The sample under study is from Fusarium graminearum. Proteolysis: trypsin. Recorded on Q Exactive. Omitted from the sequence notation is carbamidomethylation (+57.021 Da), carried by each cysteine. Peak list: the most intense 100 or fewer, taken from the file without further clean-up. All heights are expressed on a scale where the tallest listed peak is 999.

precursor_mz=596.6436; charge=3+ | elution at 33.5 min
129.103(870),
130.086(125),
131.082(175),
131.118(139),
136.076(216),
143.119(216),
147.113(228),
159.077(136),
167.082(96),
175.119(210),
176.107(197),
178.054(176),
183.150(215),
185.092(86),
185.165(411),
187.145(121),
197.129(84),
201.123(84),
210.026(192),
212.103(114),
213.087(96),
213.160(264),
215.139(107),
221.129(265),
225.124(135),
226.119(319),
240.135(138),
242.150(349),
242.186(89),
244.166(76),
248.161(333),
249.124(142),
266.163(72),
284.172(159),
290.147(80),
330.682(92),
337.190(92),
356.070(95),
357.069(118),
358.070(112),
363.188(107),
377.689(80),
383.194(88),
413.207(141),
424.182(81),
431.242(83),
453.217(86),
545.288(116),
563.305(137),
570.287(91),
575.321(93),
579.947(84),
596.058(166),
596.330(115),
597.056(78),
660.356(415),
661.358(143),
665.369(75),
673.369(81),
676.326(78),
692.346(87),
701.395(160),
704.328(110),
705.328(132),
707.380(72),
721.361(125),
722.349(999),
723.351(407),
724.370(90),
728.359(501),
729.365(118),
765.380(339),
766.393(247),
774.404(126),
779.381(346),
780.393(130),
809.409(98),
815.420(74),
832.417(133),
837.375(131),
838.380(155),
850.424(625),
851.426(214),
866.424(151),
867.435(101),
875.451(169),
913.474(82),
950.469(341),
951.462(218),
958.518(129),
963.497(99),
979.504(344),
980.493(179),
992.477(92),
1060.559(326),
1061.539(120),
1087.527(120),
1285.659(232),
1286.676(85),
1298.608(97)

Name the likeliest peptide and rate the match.
ASSEKPQPIASFNFHK
ID confidence: confident

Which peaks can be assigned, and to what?
129.10 y1-18; 130.09 y1-17; 131.08 a2; 147.11 y1; 159.08 b2; 266.16 y2-18; 284.17 y2; 413.21 b8(2+); 431.24 y3; 545.29 y4; 692.35 y5; 707.38 y12(2+); 728.36 b7; 729.37 b7 isotope; 779.38 y6; 815.42 y14(2+); 832.42 y7-18; 850.42 y7; 851.43 y7 isotope; 963.50 y8; 1060.56 y9; 1285.66 y11
Likely co-fragmented peptide: FTLKPNPDTNPSLDTK [z=3] - 248.16 y2; 249.12 b2; 363.19 y3; 563.31 y5; 660.36 y6; 701.40 b6; 774.40 y7; 875.45 y8; 913.47 b8; 1087.53 y10